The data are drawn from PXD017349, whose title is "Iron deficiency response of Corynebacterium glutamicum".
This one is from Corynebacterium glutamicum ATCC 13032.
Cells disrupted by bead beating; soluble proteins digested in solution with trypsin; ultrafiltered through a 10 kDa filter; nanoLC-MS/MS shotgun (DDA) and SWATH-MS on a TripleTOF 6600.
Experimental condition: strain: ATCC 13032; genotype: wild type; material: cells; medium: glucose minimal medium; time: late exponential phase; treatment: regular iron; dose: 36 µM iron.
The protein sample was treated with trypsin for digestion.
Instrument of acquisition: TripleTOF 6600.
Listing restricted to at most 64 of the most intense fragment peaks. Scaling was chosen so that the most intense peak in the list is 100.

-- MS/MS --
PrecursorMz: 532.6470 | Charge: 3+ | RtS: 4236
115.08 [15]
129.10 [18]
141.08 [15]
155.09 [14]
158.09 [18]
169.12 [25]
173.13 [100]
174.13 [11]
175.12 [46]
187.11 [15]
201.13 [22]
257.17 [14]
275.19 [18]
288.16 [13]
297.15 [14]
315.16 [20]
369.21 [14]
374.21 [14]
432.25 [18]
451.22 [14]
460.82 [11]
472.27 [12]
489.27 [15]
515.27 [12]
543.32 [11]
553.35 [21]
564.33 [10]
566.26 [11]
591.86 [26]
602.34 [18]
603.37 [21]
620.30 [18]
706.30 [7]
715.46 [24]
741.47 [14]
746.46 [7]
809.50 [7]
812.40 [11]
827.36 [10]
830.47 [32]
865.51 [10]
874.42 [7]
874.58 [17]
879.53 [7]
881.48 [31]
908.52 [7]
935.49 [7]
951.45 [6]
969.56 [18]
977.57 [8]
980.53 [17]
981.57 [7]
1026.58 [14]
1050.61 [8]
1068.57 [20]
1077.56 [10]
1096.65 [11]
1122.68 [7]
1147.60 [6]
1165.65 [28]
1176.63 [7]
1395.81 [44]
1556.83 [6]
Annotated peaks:
  175.12 y1+
  432.25 y4+
  489.27 y5+
  715.46 y7+
  830.47 y8+
  543.32 y10++
  591.86 y11++
  1395.81 y13+
  201.13 b2+
  315.16 b3+
  881.48 b8+
  158.09 y1-NH3+
  969.56 y9-NH3+
  1165.65 y11-NH3+
  297.15 b3-H2O+
  602.34 b12-H2O++
  173.13 a2+
ID: SLNVPVRDLLGGTVR, secure
Modifications: none
Chemical formula: C69H122N22O21
Theoretical neutral mass: 1594.9155 Da
Error: +2.3 ppm
Explained intensity: 47%
Bond coverage: 9 of 14
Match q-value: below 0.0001
Source protein: O-succinylbenzoate synthase and related enzymes (Cgl2401, Q8NN12)
Measured neutral mass: 1594.919 Da
Stretches of unproven order: S1-L2, V6-R7, G12-V14